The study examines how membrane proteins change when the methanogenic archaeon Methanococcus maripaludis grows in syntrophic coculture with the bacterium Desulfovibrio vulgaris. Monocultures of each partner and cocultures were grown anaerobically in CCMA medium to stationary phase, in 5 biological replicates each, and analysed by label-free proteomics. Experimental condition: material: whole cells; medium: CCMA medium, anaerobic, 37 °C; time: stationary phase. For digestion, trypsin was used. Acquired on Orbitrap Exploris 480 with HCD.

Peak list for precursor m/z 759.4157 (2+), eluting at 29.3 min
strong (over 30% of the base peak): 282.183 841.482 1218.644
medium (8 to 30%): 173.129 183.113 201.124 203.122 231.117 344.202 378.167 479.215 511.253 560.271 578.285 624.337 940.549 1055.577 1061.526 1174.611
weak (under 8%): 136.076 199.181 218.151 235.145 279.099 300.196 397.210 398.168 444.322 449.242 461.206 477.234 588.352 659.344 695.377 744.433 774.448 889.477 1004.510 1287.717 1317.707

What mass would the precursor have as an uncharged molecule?
Multiplying (m/z − 1.00728) by 2 gives a neutral mass of 1516.817 Da.

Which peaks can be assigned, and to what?
218.151	y2
444.322	y4
744.433	y7
841.482	y8
940.549	y9
1055.577	y10
1218.644	y11
1317.707	y12
201.124	b2
300.196	b3
578.285	b5
183.113	b2-H2O
282.183	b3-H2O
560.271	b5-H2O
173.129	a2
279.099	internal YD
378.167	internal VYD
398.168	internal PAND
477.234	internal VYDV
479.215	internal TVYD
511.253	internal PANDL
624.337	internal PANDLI
136.076	Imm-Y

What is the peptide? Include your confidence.
VTVYDVPANDLIAK - high

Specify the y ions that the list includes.
y2, y4, y7, y8, y9, y10, y11 and y12.

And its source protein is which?
Small ribosomal subunit protein eS19 (rps19e, Q6M0W2, Methanococcus maripaludis), residues 2 to 15.

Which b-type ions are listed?
b2, b3 and b5.

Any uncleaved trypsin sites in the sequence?
Missed sites: 0.